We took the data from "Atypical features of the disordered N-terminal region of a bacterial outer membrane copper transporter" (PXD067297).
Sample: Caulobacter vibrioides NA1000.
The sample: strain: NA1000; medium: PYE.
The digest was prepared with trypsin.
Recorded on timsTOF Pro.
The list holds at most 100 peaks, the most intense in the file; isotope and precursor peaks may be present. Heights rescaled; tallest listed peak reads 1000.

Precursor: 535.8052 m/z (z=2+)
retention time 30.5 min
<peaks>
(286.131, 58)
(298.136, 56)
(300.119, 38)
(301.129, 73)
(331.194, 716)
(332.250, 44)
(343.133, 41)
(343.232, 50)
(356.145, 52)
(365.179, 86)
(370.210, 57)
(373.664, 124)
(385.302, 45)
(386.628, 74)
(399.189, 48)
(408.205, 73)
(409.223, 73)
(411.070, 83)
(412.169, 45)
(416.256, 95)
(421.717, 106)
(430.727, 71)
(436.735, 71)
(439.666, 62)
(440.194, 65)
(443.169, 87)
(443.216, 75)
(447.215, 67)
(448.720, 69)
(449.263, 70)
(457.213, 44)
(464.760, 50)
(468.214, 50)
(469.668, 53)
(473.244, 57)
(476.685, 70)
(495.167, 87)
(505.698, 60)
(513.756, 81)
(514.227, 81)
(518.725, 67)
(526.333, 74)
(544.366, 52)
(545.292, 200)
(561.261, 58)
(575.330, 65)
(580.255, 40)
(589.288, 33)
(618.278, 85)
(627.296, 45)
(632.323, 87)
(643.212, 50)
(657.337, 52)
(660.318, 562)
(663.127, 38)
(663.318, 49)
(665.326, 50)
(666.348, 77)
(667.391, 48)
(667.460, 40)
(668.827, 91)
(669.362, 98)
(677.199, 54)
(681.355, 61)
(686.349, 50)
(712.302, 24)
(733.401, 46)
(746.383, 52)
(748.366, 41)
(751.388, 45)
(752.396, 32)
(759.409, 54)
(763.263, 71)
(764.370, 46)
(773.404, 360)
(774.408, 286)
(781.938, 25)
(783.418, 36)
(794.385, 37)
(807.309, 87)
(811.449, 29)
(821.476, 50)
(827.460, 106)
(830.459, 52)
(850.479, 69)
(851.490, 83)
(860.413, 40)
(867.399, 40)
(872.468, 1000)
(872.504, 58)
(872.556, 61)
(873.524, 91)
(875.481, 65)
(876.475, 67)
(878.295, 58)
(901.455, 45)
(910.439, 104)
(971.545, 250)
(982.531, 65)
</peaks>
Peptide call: VVVLDVDPSK
Estimated probability: 99%
Elemental formula: C48H83N11O16
Calculated monoisotopic mass: 1069.6019 Da
Explained intensity: 41%
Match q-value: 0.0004
From protein: 30S ribosomal protein S1 (CCNA_03702, A0A0H3CCW5)
Residues: 340-349
Taxon: Caulobacter vibrioides
Neutral mass: 1069.596 Da
Cleavage: one end was not made by the enzyme
Marked peaks: internal DPS (300.119), y3 (331.194), internal VDPS (399.189), y8^2 (436.735), internal LDVD (443.216), b5 (526.333), y5 (545.292), y6 (660.318), y7 (773.404), y7 13C (774.408), y8 (872.468), y9 (971.545)